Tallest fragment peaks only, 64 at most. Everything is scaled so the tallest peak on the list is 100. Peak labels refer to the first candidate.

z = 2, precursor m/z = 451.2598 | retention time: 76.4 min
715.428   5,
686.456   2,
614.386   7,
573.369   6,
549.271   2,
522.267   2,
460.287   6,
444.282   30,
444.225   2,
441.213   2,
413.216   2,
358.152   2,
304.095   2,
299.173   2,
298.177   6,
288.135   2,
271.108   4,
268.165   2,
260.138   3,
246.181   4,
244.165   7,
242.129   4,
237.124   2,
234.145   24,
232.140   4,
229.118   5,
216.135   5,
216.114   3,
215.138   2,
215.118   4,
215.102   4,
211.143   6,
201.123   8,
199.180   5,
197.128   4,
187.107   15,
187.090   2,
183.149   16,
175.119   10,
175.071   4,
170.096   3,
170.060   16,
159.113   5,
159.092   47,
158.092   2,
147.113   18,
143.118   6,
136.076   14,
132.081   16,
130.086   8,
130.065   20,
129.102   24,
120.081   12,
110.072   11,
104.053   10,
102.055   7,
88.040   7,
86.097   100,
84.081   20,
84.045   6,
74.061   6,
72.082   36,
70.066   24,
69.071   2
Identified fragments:
mz,ion
86.097,imm. L/I
159.092,imm. W
444.282,y4
70.066,imm. P
129.102,y1-H2O
234.145,y2
84.081,imm. K-NH3
147.113,y1
183.149,int(IP-CO)
201.123,int(IS)
130.086,y1-NH3
614.386,y6
211.143,int(IP)
298.177,int(PIS)
74.061,imm. T
715.428,y7
216.135,y2-H2O
260.138,a2
288.135,b2
268.165,int(GIP)
Best match: WTGIPISK, 99%
Mods: none; Monoisotopic mass: 900.5069 Da; Error: -2.1 ppm; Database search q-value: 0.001; Observed mass: 900.505 Da; Order not shown by the fragments: G3-I4, P5-I6

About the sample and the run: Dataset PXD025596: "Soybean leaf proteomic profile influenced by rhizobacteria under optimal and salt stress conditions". Sampled organism(s): Glycine max. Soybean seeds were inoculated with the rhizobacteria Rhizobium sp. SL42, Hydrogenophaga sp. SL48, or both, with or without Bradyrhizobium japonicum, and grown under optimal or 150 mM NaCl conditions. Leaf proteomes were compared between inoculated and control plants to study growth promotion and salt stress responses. Sample conditions: material: leaf; setting: growth chamber, vermiculite; time: 28 days after planting. Protein digestion was performed with trypsin. Mass spectrometer: Q Exactive HF.